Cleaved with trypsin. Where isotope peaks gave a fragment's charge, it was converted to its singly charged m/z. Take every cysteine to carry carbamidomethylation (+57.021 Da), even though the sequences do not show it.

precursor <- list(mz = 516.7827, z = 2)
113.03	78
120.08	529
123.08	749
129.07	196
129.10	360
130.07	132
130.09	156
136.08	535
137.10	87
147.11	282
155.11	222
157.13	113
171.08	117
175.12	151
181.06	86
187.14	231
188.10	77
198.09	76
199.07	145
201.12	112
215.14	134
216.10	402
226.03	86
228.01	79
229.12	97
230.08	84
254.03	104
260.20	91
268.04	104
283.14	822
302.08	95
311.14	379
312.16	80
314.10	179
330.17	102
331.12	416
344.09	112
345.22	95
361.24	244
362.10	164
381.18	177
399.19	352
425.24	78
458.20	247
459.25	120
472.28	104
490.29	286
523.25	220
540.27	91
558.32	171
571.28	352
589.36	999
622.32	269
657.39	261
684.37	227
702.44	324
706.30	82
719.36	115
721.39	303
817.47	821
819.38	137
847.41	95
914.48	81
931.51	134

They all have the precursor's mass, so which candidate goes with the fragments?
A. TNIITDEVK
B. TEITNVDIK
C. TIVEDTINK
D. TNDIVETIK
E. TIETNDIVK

Choice D (TNDIVETIK). Matching b and y ions: 4 for A, 3 for B, 4 for C, 10 for D and 3 for E.

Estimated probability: 0.99
Ions assigned:
- y1+, 147.11
- y2+, 260.20
- y3+, 361.24
- y4+, 490.29
- y5+, 589.36
- y6+, 702.44
- y7+, 817.47
- y8+, 931.51
- b2+, 216.10
- b3+, 331.12
- y1-H2O+, 129.10
- y1-NH3+, 130.09
- y4-H2O+, 472.28
- y8-NH3+, 914.48
- b2-H2O+, 198.09
- b2-NH3+, 199.07
- b3-NH3+, 314.10
- a2+, 188.10
- internal VET-H2O, 312.16
- internal VET, 330.17